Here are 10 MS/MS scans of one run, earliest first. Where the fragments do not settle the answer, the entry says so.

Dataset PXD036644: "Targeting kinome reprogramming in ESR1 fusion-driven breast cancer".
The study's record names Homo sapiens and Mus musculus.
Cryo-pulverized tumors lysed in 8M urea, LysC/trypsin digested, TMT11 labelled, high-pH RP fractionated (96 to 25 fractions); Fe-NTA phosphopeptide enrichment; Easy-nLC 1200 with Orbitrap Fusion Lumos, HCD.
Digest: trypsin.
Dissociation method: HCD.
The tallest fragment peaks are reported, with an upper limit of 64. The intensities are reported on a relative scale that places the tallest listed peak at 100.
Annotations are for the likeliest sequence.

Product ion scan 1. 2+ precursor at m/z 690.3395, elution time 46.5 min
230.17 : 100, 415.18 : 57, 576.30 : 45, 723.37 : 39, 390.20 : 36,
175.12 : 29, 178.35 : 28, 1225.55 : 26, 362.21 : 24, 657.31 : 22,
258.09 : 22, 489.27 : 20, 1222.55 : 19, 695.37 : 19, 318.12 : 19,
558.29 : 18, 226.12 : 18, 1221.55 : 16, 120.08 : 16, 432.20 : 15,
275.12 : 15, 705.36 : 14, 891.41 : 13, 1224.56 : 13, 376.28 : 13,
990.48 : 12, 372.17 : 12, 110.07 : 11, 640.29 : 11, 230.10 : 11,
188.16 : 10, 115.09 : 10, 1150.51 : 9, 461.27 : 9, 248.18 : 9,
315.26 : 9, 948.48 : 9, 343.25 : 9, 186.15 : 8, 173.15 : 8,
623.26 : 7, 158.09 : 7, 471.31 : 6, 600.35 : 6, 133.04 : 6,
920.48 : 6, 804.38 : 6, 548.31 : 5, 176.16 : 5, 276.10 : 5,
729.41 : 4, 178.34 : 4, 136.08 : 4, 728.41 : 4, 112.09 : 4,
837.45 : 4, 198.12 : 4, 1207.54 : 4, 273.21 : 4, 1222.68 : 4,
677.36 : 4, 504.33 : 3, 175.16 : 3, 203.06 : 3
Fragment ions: 175.12: y1, 432.20: y3, 657.31: y5, 804.38: y6, 891.41: y7, 990.48: y8, 390.20: b1, 489.27: b2, 576.30: b3, 723.37: b4, 948.48: b6, 158.09: y1-NH3, 318.12: y2-NH3, 415.18: y3-NH3, 640.29: y5-NH3, 558.29: b3-H2O, 705.36: b4-H2O, 362.21: a1, 461.27: a2, 548.31: a3, 695.37: a4, 920.48: a6, 198.12: internal PQ-CO, 226.12: internal PQ, 230.10: internal PC(+57.02)-CO, 258.09: internal PC(+57.02), 112.09: Imm-R-NH3, 120.08: Imm-F, 133.04: Imm-C(cam), 230.17: tag ion
Peptide call: (+229.16)-C(+57.02)VSFPQPC(+57.02)R, probability 0.99
Mass error: -3.2 ppm; Intensity explained: 67%; Cleavages seen: 6 of 8; Source protein: Aminopeptidase B (RNPEP, Q9H4A4); Termini: one end was not made by the enzyme

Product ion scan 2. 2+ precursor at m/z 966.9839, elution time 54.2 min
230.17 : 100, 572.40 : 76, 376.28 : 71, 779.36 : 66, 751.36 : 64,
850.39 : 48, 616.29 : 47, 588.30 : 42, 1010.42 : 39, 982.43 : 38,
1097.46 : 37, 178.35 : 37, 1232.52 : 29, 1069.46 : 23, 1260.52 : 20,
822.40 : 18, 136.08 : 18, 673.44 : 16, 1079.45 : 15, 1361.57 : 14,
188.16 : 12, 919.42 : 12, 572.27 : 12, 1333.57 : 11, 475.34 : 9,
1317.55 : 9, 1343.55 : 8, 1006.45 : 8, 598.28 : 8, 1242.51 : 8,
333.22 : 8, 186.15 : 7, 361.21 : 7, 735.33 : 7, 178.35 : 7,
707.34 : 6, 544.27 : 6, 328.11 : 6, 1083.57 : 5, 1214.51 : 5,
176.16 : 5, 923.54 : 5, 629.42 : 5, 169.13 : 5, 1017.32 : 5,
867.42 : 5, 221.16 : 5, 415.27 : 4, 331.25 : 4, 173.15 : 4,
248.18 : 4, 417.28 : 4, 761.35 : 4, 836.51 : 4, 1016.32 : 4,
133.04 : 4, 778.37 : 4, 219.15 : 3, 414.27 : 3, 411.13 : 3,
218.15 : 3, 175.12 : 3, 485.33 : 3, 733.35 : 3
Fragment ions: 376.28: y1, 475.34: y2, 572.40: y3, 673.44: y4, 836.51: y5, 923.54: y6, 1083.57: y7, 361.21: b1, 616.29: b4, 779.36: b5, 850.39: b6, 1010.42: b7, 1097.46: b8, 1260.52: b9, 1361.57: b10, 778.37: y12-NH3++, 598.28: b4-H2O, 761.35: b5-H2O, 1079.45: b8-H2O, 1242.51: b9-H2O, 1343.55: b10-H2O, 333.22: a1, 588.30: a4, 751.36: a5, 822.40: a6, 982.43: a7, 1069.46: a8, 1232.52: a9, 1333.57: a10, 411.13: internal C(+57.02)SY, 133.04: Imm-C(cam), 136.08: Imm-Y, 230.17: tag ion
Peptide call: (+229.16)-MD(-18.01)GTYAC(+57.02)SYTPVK(+229.16), probability 0.70 / (+229.16)-MDGT(-18.01)YAC(+57.02)SYTPVK(+229.16), probability 0.20
Positional isomers that this scan does not fully resolve.
Source protein: Filamin-B (FLNB, O75369)

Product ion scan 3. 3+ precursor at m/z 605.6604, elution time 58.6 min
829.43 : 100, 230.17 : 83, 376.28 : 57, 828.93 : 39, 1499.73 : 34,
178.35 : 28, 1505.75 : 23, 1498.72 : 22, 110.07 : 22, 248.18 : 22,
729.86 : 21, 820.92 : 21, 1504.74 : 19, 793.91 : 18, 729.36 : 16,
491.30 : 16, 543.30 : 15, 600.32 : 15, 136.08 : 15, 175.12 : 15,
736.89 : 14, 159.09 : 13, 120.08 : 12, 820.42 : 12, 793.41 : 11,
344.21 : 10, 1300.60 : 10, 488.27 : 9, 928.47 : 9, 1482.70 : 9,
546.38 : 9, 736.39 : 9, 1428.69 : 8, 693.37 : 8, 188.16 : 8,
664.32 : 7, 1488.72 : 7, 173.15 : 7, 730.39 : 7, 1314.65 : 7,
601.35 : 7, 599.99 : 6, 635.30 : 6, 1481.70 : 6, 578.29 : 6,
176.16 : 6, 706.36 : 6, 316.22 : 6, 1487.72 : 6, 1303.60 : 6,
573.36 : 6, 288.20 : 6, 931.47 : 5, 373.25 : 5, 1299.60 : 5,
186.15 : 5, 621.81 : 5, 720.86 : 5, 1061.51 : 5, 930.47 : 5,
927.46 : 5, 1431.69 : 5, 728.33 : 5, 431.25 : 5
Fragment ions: -
Peptide call: not identified

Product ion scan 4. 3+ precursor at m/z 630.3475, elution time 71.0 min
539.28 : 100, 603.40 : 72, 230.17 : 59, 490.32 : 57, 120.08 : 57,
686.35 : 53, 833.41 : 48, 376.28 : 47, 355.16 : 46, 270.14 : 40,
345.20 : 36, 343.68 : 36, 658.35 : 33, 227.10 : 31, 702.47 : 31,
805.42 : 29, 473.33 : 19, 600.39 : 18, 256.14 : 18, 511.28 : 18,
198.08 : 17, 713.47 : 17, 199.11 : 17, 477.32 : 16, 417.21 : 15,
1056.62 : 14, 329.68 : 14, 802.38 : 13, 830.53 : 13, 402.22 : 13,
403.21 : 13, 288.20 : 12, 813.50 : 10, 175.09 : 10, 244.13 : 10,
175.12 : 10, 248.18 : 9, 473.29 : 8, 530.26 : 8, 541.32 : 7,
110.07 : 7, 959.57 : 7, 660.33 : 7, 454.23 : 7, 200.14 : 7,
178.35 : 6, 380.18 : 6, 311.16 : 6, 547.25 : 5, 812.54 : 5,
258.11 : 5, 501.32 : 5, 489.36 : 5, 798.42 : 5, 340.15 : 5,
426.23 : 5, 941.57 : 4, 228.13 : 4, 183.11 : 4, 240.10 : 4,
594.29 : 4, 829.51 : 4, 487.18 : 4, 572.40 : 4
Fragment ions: 376.28: y1, 490.32: y2, 603.40: y3, 702.47: y4, 830.53: y5, 959.57: y6, 1056.62: y7, 345.20: b1, 402.22: b2, 539.28: b3, 270.14: b3++, 686.35: b4, 343.68: b4++, 833.41: b5, 417.21: b5++, 530.26: b7++, 594.29: b8++, 473.29: y2-NH3, 813.50: y5-NH3, 511.28: a3, 658.35: a4, 805.42: a5, 199.11: internal PE-CO, 200.14: internal QV-CO, 227.10: internal PE, 228.13: internal QV, 240.10: internal EQ-H2O, 258.11: internal EQ, 355.16: internal PEQ, 454.23: internal PEQV, 110.07: Imm-H, 120.08: Imm-F, 230.17: tag ion
Peptide call: (+229.16)-N(+0.98)GHFFPEQVLNK(+229.16), probability 0.99
Mass error: -2.2 ppm; Intensity explained: 77%; Cleavages seen: 11 of 11

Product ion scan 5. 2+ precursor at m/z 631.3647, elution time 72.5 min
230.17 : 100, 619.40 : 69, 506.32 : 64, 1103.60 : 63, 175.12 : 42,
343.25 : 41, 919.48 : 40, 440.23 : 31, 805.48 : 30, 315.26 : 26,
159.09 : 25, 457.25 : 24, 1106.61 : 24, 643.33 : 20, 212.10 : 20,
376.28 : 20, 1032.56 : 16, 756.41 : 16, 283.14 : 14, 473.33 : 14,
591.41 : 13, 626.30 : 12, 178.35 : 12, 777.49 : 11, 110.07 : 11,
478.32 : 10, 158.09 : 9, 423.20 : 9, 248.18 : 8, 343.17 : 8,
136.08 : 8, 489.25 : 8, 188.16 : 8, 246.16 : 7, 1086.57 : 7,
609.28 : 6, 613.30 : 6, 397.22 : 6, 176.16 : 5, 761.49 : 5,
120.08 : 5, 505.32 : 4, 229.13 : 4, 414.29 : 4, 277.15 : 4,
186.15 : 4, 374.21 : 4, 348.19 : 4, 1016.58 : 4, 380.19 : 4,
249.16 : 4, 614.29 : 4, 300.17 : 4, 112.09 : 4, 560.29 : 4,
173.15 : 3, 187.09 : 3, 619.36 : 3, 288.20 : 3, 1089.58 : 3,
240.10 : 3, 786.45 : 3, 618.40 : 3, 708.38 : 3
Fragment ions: 175.12: y1, 246.16: y2, 457.25: y4, 229.13: y4++, 643.33: y5, 756.41: y6, 919.48: y7, 343.25: b1, 506.32: b2, 619.40: b3, 805.48: b4, 1016.58: b6, 158.09: y1-NH3, 343.17: y3-NH3, 440.23: y4-NH3, 626.30: y5-NH3, 315.26: a1, 478.32: a2, 591.41: a3, 777.49: a4, 212.10: internal PN, 249.16: internal YI-CO, 277.15: internal YI, 283.14: internal PNA, 560.29: internal YIWP, 112.09: Imm-R-NH3, 136.08: Imm-Y, 159.09: Imm-W, 230.17: tag ion
Peptide call: (+229.16)-LYIWPNAR, probability 0.99
Mass error: -2.6 ppm; Intensity explained: 69%; Cleavages seen: 6 of 7; Source protein: Methylcrotonoyl-CoA carboxylase beta chain, mitochondrial (MCCC2, Q9HCC0); Termini: one end was not made by the enzyme

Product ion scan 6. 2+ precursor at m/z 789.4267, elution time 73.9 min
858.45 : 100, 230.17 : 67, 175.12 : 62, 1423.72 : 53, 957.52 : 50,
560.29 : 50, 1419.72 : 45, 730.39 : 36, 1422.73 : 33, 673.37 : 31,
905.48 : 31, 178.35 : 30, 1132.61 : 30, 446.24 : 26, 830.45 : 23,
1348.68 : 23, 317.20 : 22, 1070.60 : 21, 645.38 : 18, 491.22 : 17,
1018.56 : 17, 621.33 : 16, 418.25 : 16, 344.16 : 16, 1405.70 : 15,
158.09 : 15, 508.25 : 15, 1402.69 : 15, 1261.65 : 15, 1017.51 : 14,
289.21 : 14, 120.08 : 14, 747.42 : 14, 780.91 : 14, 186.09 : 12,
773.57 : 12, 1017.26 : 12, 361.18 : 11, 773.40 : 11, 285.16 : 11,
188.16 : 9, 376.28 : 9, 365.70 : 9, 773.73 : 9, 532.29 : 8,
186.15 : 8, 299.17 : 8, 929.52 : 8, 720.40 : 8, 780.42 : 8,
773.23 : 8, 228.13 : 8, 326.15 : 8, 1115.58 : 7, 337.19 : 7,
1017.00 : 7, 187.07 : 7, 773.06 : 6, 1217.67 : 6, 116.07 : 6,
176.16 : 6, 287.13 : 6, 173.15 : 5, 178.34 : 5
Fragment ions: 175.12: y1, 361.18: y3, 508.25: y4, 621.33: y5, 720.40: y6, 905.48: y8, 1018.56: y9, 1132.61: y10, 1261.65: y11, 317.20: b1, 446.24: b2, 560.29: b3, 673.37: b4, 730.39: b5, 858.45: b6, 957.52: b7, 1070.60: b8, 1217.67: b9, 158.09: y1-NH3, 287.13: y2-NH3, 344.16: y3-NH3, 491.22: y4-NH3, 830.45: y7-H2O, 1115.58: y10-NH3, 289.21: a1, 418.25: a2, 532.29: a3, 645.38: a4, 929.52: a7, 780.42: p-H2O++, 780.91: p-NH3++, 186.09: internal GQ, 187.07: internal GE, 228.13: internal NL, 285.16: internal NLG, 299.17: internal LGQ, 120.08: Imm-F, 230.17: tag ion
Peptide call: (+229.16)-SENLGQVLFGER, probability 0.99
Mass error: -1.5 ppm; Intensity explained: 69%; Cleavages seen: 10 of 11; Termini: one end was not made by the enzyme

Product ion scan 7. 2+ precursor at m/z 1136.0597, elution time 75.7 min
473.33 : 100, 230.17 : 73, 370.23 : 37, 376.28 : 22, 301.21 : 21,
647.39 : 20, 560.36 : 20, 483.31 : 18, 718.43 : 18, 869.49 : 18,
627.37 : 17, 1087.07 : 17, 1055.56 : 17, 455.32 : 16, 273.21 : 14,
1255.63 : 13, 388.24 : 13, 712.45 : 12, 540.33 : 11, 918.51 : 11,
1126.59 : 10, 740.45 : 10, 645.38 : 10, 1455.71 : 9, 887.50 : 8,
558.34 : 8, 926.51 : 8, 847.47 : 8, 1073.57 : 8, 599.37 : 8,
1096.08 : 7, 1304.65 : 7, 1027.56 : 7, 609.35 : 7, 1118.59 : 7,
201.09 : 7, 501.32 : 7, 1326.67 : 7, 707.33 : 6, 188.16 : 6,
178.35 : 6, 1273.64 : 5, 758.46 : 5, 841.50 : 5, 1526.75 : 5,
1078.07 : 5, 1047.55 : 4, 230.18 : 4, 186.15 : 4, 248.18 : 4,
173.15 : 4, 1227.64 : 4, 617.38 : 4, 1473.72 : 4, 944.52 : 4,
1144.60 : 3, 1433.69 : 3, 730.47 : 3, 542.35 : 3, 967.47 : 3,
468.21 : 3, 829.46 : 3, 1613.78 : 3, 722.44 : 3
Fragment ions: -
Peptide call: unidentified

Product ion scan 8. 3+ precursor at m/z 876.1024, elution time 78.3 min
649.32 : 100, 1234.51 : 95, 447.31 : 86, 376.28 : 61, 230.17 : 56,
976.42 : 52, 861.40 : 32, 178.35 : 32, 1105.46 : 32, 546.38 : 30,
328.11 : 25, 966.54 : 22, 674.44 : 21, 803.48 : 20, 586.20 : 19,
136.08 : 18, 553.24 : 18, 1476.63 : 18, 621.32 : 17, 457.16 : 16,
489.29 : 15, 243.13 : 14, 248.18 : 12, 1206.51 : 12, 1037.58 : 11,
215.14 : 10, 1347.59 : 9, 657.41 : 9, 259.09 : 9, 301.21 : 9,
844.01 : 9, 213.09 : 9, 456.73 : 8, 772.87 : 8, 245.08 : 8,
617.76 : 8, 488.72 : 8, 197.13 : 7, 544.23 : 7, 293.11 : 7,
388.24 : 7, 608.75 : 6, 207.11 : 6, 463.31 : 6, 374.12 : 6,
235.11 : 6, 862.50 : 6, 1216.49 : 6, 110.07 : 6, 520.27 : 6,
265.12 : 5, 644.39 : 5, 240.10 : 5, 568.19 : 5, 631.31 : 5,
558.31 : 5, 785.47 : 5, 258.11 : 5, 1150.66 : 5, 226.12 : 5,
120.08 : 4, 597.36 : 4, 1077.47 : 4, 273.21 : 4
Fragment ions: 376.28: y1, 447.31: y2, 546.38: y3, 674.44: y4, 803.48: y5, 966.54: y6, 1037.58: y7, 1150.66: y8, 301.21: b1, 388.24: b2, 489.29: b3, 649.32: b4, 861.40: b6, 976.42: b7, 1105.46: b8, 1234.51: b9, 1347.59: b10, 1476.63: b11, 657.41: y4-NH3, 785.47: y5-H2O, 631.31: b4-H2O, 1216.49: b9-H2O, 273.21: a1, 621.32: a4, 1077.47: a8, 1206.51: a9, 207.11: internal AY-CO, 213.09: internal PD, 215.14: internal EI-CO, 235.11: internal AY, 240.10: internal EQ-H2O, 243.13: internal EI, 245.08: internal DE, 258.11: internal EQ, 259.09: internal EE, 265.12: internal YE-CO, 293.11: internal YE, 328.11: internal PDD, 374.12: internal DEE, 457.16: internal PDDE, 586.20: internal PDDEE, 136.08: Imm-Y, 230.17: tag ion
Peptide call: (+229.16)-ASTC(+57.02)PDDEEIELAYEQVAK(+229.16), probability 0.99
Mass error: -1.2 ppm; Intensity explained: 84%; Cleavages seen: 17 of 18; Source protein: Chloride intracellular channel protein 1 (CLIC1, O00299); Termini: one end was not made by the enzyme

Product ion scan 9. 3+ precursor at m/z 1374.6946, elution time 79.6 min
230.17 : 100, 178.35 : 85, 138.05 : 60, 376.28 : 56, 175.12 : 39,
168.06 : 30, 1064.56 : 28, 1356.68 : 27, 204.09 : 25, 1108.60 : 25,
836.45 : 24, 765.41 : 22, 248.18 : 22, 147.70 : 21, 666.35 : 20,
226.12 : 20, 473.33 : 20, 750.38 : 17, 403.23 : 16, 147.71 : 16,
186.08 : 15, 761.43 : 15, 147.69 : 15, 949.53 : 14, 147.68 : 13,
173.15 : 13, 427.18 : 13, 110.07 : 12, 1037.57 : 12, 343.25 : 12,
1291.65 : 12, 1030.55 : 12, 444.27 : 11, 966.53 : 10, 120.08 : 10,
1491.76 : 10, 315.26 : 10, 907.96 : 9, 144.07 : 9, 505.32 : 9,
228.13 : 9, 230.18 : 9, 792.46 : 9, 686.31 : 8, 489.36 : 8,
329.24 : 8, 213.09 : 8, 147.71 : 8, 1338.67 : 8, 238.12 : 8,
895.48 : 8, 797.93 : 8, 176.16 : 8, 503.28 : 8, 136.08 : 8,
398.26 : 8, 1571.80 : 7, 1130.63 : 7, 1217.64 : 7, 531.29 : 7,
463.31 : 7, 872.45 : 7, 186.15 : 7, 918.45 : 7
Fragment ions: 175.12: y1, 1030.55: y10, 1291.65: y13, 1491.76: y15, 750.38: b13++, 907.96: b16++, 797.93: b14-H2O++, 230.17: tag ion
Peptide call: (+229.16)-RDISAQEGASPASLMAMGTTSPQLSLSSSPTASVTPTTR isolated at M+1, probability 0.60

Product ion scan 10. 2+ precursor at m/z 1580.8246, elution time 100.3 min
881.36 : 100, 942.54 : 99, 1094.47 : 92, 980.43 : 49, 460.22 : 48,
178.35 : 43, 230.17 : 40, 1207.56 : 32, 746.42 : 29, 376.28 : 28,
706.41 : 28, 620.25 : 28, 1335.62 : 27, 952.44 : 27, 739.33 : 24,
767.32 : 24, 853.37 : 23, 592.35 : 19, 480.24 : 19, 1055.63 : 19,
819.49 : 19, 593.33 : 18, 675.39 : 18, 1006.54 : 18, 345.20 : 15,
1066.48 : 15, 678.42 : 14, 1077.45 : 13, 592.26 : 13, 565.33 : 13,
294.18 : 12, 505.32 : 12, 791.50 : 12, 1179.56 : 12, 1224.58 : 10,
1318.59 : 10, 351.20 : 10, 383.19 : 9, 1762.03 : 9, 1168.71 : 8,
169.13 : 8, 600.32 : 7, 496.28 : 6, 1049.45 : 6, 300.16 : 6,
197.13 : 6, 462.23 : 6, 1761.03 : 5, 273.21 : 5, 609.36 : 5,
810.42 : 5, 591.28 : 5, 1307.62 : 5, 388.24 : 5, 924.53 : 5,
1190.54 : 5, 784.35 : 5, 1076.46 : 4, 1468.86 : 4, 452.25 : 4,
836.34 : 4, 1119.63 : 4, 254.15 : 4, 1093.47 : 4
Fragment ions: 376.28: y1, 505.32: y2, 592.35: y3, 810.42: y5, 1006.54: y7, 1119.63: y8, 345.20: b1, 460.22: b2, 620.25: b3, 767.32: b4, 881.36: b5, 980.43: b6, 1094.47: b7, 1207.56: b8, 1335.62: b9, 675.39: y4-CH4SO, 746.42: y5-CH4SO, 942.54: y7-CH4SO, 1055.63: y8-CH4SO, 1168.71: y9-CH4SO, 1761.03: y15-CH4SO, 1076.46: b7-H2O, 1077.45: b7-NH3, 1190.54: b8-NH3, 1318.59: b9-NH3, 592.26: a3, 739.33: a4, 853.37: a5, 952.44: a6, 1066.48: a7, 1179.56: a8, 1307.62: a9, 169.13: internal PV-CO, 197.13: internal PV, 254.15: internal PVG, 294.18: internal PPV, 300.16: internal GEL, 351.20: internal PPVG, 383.19: internal PVGE, 480.24: internal PPVGE, 496.28: internal PVGEL, 593.33: internal PPVGEL, 609.36: internal PVGELL, 230.17: tag ion, 1762.03: y15-CH4SO isotope
Peptide call: (+229.16)-DDC(+57.02)FNVNIQPPVGELLLPVAM(+15.99)SEK(+229.16) isolated at M+1, probability 0.98
Intensity explained: 83%; Cleavages seen: 15 of 23; Source protein: AP-3 complex subunit beta-1 (AP3B1, O00203)